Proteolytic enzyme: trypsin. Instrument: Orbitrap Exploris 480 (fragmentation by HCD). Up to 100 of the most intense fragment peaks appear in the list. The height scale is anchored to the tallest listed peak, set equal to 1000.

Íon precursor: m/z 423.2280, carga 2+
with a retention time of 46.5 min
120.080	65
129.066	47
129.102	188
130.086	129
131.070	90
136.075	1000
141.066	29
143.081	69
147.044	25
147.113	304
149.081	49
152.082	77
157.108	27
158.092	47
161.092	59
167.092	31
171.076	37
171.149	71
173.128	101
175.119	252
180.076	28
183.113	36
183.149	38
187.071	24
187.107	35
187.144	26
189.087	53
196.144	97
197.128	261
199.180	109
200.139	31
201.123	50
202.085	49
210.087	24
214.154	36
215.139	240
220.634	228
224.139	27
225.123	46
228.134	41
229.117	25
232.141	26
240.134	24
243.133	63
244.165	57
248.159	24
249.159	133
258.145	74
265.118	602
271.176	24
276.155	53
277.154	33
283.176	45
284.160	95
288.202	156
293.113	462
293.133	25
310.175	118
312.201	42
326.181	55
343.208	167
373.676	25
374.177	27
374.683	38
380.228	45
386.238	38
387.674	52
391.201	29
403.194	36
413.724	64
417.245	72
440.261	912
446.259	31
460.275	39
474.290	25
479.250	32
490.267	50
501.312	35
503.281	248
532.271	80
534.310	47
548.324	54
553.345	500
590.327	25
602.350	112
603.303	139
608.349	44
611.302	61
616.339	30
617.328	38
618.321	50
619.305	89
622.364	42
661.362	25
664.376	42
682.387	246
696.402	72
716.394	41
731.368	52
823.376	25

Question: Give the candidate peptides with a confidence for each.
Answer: YELPPAR, fairly confident, 95%

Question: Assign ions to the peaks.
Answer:
- y1 +R, 175.119
- y3 +PA, 343.208
- y4 +P, 440.261
- y4^2, 220.634
- y5 +L, 553.345
- y6 +E, 682.387
- b2 +YE, 293.113
- y1-18, 157.108
- y1-17, 158.092
- y3-17, 326.181
- y6-18, 664.376
- a2, 265.118
- EL-28 internal, 215.139
- EL-18 internal, 225.123
- EL internal, 243.133
- imm Y, 136.075

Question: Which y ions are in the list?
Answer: y1, y3, y4, y5 and y6.

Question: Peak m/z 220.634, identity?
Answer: It is y4^2 at m/z 220.634: the last 4 residues (PPAR), charge 2+.

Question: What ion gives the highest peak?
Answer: m/z 136.075 is labelled imm Y, which refers to the immonium ion of tyrosine.